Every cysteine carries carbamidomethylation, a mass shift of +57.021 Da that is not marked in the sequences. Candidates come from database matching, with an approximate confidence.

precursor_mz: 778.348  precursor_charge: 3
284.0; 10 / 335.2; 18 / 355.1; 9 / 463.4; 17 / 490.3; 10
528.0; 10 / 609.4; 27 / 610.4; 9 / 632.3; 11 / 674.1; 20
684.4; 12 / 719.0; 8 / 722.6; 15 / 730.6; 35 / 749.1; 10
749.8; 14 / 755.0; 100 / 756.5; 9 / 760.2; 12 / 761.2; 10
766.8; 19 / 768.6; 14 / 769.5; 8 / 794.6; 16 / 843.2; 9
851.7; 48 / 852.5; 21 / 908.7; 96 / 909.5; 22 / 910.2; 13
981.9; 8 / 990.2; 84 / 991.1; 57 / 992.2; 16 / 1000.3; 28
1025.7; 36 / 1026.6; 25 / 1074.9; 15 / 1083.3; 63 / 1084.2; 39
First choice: APDAYNNQIEYEHRAPECR
Conf.: 0.99
Modifications: only the fixed ones | Share of listed intensity explained: 64% | From protein: Methylcytosine dioxygenase TET2 (TET2, Q6N021) | Location: 1341-1359 | Protein's organism: Homo sapiens
Peak labels: 284.0 (b3) | 335.2 (y2) | 355.1 (b4) | 463.4 (y7^2) | 528.0 (y8^2) | 609.4 (y9^2) | 632.3 (y5 or b6) | 674.1 (y10^2) | 722.6 (y17^3) | 730.6 (y11^2) | 755.0 (y18^3) | 794.6 (y12^2) | 851.7 (y13^2 or b14^2) | 908.7 (y14^2) | 990.2 (y15^2) | 1000.3 (b17^2) | 1025.7 (y16^2) | 1083.3 (y17^2)

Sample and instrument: In terms of species, the sample is from Homo sapiens. The study examines how ascorbic acid restores TET2 dioxygenase activity in TET2-mutant myeloid neoplasia and how lysine acetylation of TET2 modulates this effect. These runs are LC-MS/MS analyses of TET2 protein, ectopically expressed in HEK293T cells and immunoprecipitated, to map lysine acetylation sites. Digestion was done with trypsin. The spectra come from LTQ Orbitrap Elite, and fragmentation was by CID. MS2 resolution: low (0.5 m/z tolerance).